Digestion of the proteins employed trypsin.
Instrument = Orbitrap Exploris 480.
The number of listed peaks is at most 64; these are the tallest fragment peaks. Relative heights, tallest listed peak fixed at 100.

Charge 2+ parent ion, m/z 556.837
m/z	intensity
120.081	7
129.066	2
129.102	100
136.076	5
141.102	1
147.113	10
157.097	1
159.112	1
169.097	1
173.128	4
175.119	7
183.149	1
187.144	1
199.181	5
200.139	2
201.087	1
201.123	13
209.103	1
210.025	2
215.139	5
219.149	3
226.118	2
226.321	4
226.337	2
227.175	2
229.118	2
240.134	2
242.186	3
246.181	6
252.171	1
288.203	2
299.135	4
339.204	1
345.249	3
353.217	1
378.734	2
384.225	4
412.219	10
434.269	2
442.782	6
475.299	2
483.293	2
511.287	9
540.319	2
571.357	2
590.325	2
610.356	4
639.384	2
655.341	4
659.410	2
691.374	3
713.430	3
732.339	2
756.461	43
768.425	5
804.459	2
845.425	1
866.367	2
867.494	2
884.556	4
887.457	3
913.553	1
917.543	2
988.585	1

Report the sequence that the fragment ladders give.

With a charge of 2+, the precursor at m/z 556.837 amounts to 1111.659 Da as a neutral molecule.

y ions: C-terminus first, starting mass water plus a proton (19.018):
y1 147.113: +128.095 = K
y2 246.181: +99.068 = V
y3 345.249: +99.068 = V
y? 659.410: +314.161 = tentatively K + W, order unknown
y? 756.461: +97.051 = P
y? 884.556: +128.095 = K
End of the y ladder to MH+: 228.11 = tentatively D + L/I, or E + V, or M + P, order unknown

For the b series, read from the N-terminus and start from a proton (1.007):
b2 229.118: +228.111 = tentatively D + L/I, or E + V, or M + P, order unknown
b? 655.341: +426.223 = a gap of unknown composition
b? 768.425: +113.084 = L/I
b? 867.494: +99.069 = V
Whole peptide (MH+, less water) minus the last b ion: 227.16 = tentatively K + V, order unknown

Between the cleavages of b 655.341 and y 659.410, by the precursor mass: 201.08 = tentatively N + S, order unknown

That gives (228.111 Da)KP(201.08 Da)LVVK; these steps do not settle the rest. Read L as L or I.

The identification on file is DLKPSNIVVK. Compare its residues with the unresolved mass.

Gap 228.111 -> DL (228.111)
Gap 201.08 -> SN (201.075)
The whole peptide comes to 1111.660 Da, against 1111.659 measured.

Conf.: firm, 99%
Identified fragments:
y1-H2O: 129.102
y7: 756.461
a2: 201.123
y1: 147.113
int(PSNI): 412.219
int(PSNIV): 511.287
y2: 246.181
y8++: 442.782
b7: 768.425
y8: 884.556
int(PSN): 299.135
b6: 655.341
int(PSNIVV): 610.356
y3: 345.249
y7++: 378.734
b2: 229.118
b8: 867.494
y6: 659.410
y8-NH3++: 434.269
b3-H2O: 339.204